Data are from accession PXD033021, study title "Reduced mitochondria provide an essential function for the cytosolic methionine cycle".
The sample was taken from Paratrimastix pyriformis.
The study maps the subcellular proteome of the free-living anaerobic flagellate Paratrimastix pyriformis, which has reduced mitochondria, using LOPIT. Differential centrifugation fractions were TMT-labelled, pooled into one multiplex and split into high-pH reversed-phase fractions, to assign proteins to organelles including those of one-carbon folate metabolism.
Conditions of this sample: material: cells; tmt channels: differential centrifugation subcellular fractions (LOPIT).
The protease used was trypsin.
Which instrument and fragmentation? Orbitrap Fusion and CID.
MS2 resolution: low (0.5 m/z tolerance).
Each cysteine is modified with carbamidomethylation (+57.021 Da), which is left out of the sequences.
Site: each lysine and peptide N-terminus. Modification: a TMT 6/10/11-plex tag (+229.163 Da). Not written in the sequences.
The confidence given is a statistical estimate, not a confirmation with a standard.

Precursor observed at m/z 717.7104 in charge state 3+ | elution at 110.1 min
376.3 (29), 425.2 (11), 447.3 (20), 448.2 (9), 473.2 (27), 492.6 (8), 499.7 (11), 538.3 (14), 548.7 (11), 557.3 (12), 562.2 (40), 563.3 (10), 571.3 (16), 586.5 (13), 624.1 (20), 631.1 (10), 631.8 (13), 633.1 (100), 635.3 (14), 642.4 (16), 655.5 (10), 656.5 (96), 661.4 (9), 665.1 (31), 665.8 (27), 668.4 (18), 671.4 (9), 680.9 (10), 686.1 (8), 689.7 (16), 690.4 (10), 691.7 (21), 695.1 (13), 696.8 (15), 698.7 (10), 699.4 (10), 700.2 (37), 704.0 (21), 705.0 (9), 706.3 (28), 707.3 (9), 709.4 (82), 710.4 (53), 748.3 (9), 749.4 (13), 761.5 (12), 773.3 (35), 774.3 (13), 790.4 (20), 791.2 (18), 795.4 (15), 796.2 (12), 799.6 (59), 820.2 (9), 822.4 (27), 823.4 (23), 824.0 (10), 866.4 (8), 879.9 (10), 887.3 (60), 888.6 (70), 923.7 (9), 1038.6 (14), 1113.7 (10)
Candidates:
#1 NQVAMNPEN[+0.9840]TIFDAK (confident, 98%)
Theoretical neutral mass: 2150.1084 Da
Mass error: +0.5 ppm
Backbone bonds with an ion: 11 of 14
Annotation:
m/z 376.3: y1 +K
m/z 447.3: y2 +A
m/z 562.2: y3 +D
m/z 709.4: y4 +F
m/z 822.4: y5 +I
m/z 923.7: y6 +T
m/z 1038.6: y7 +N[+0.9840]
m/z 633.1: y9^2 +PE
m/z 571.3: b3 +NQV
m/z 642.4: b4 +A
m/z 773.3: b5 +M
m/z 887.3: b6 +N
m/z 557.3: b8^2 +PE
m/z 665.1: b10^2 +N[+0.9840]T
m/z 795.4: b12^2 +IF
m/z 888.6: b14^2 +DA
m/z 656.5: b10-H2O^2
m/z 563.3: y3 iso1
m/z 774.3: b5 iso1